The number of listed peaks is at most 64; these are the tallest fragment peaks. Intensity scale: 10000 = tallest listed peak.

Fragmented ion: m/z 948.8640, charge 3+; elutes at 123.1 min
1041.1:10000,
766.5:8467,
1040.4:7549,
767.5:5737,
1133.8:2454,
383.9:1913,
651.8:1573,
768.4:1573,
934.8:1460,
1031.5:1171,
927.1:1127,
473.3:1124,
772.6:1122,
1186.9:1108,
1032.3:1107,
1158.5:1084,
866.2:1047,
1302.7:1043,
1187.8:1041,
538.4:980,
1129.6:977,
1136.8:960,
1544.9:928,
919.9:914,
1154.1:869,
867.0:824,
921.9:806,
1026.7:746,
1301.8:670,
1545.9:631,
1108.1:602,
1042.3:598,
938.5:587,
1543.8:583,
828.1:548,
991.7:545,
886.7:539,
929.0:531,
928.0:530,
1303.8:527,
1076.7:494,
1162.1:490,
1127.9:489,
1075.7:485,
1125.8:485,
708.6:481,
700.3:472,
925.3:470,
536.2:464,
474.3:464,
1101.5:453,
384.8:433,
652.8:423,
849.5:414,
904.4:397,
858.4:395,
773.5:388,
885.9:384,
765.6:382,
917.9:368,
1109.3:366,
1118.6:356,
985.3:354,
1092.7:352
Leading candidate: EK[TMT6plex]EELIEEWQPEPLVPPVPK[TMT6plex] (prob. 0.45)
Precursor neutral mass: 2843.570 Da
What each peak is: 383.9 y5^2, 473.3 y2, 474.3 y2 isotope, 538.4 y8^2, 651.8 y10^2, 708.6 b9^2, 766.5 y5, 772.6 b10^2, 858.4 b5, 1031.5 b15-NH3^2 or b15-H2O^2, 1040.4 b15^2, 1075.7 y8, 1186.9 b18^2, 1301.8 y10, 1543.8 b10

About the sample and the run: Species of origin: Homo sapiens. Sample conditions: strain: SH-SY5Y; material: cell lysate; extract: streptavidin enrichment of probe-labelled proteins. Digestion protease: trypsin. Peptides were fragmented with CID and the spectra were recorded on Orbitrap Fusion Lumos. Expect fragment mass errors of up to 0.5 m/z.